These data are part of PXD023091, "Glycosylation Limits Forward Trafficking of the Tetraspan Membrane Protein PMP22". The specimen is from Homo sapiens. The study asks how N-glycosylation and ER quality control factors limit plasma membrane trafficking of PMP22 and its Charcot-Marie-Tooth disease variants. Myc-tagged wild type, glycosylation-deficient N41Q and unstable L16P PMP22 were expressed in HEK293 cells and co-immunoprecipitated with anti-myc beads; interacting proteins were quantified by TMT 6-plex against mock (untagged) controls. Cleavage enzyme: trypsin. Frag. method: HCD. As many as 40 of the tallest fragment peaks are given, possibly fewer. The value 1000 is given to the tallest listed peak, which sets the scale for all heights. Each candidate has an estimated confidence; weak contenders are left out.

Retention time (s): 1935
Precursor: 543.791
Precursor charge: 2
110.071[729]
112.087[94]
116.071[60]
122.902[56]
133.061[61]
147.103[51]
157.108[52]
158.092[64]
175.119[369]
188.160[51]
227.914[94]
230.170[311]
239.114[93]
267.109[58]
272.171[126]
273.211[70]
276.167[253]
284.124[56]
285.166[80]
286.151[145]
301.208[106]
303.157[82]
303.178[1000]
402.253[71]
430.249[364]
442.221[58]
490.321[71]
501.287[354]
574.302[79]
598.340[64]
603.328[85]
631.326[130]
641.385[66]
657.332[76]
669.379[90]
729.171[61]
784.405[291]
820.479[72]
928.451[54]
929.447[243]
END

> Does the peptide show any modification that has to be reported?
Yes. The peptide carries the following: a TMT 6/10/11-plex tag on the N-terminus.

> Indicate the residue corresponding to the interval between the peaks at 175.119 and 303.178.
Spacing 128.059 -> glutamine (Q), residue mass 128.059.

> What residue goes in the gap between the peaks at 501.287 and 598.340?
The interval measures 97.053 and matches proline (P), residue mass 97.053.

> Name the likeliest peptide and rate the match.
[+229.1629]-AEAPADQR
ID confidence: 0.99
Other contenders: none close

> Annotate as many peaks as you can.
y1 +R	175.12
y2 +Q	303.18
y6	657.33
b1 +[+229.1629]-A	301.21
b2 +E	430.25
b3 +A	501.29
b4 +P	598.34
b5 +A	669.38
b6 +D	784.41
y1-H2O	157.11
y1-NH3	158.09
y2-H2O	285.17
y2-NH3	286.15
a1	273.21
a2	402.25
a5	641.39
internal PAD	284.12
Imm-R-NH3	112.09
tag ion	230.17

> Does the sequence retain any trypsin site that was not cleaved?
There are none.

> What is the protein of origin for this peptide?
Coiled-coil domain-containing protein 8 (CCDC8, Q9H0W5), residues 369 to 376.